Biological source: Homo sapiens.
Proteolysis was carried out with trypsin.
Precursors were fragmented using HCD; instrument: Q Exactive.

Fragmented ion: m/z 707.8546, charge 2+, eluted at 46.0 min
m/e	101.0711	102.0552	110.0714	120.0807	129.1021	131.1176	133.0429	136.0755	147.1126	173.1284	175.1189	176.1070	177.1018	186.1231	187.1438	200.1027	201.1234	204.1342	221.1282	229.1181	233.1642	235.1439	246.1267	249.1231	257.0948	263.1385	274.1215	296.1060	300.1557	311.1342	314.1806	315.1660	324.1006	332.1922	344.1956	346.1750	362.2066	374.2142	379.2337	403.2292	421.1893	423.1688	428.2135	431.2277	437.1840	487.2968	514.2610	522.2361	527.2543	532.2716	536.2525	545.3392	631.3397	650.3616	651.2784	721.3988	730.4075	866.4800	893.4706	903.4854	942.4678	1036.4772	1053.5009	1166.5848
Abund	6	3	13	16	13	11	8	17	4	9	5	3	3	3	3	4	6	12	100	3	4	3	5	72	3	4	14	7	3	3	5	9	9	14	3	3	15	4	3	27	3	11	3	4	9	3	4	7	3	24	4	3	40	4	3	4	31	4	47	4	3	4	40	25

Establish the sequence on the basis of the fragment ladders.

The uncharged mass of the precursor at m/z 707.8546 (2+) is 1413.695 Da.

Reading the y ions from the C-terminus, with water plus a proton (19.018) as the start:
y1 147.1126: +128.0948 = K
y2 204.1342: +57.0216 = G
y3 332.1922: +128.0580 = Q
y4 403.2292: +71.0370 = A
y5 532.2716: +129.0424 = E
y6 631.3397: +99.0681 = V
y7 730.4075: +99.0678 = V
y8 893.4706: +163.0631 = Y
y9 1053.5009: +160.0303 = C(+57.02)
y10 1166.5848: +113.0839 = L/I
Last y -> MH+ (whole peptide): 248.12 = possibly F + T (order not shown)

Reading from the N-terminal end, the b series starts at a proton (1.007):
b2 249.1231: +248.1158 = possibly F + T (order not shown)
b3 362.2066: +113.0835 = L/I
b4 522.2361: +160.0295 = C(+57.02)

What the steps support is [248.1158]LC[Carbamidomethyl]YVVEAQGK; they leave the rest open. Mass does not tell L from I, so L stands for either.

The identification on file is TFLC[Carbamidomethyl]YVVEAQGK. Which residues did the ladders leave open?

- TF: calculated 248.116, observed 248.1158
Calculated mass 1413.696 Da; observed 1413.695 Da.

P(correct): 0.99
Assigned peaks: {"101.0711": "imm Q", "102.0552": "imm E", "120.0807": "imm F", "129.1021": "y1-H2O", "133.0429": "imm C(cam)", "136.0755": "imm Y", "147.1126": "y1", "186.1231": "y2-H2O", "200.1027": "int AQ", "201.1234": "int VE-CO", "204.1342": "y2", "221.1282": "a2", "229.1181": "int VE", "235.1439": "int YV-CO", "246.1267": "int LC[Carbamidomethyl]-CO", "249.1231": "b2", "263.1385": "int YV", "274.1215": "int LC[Carbamidomethyl]", "296.1060": "int C[Carbamidomethyl]Y-CO", "300.1557": "int VEA", "314.1806": "y3-H2O", "315.1660": "y3-NH3", "324.1006": "int C[Carbamidomethyl]Y", "332.1922": "y3", "344.1956": "b3-H2O", "362.2066": "b3", "403.2292": "y4", "421.1893": "int FLC[Carbamidomethyl]", "423.1688": "int C[Carbamidomethyl]YV", "428.2135": "int VEAQ", "437.1840": "int LC[Carbamidomethyl]Y", "514.2610": "y5-H2O", "522.2361": "b4", "527.2543": "y9^2", "532.2716": "y5", "536.2525": "int LC[Carbamidomethyl]YV", "631.3397": "y6", "730.4075": "y7", "893.4706": "y8", "1036.4772": "y9-NH3", "1053.5009": "y9", "1166.5848": "y10"}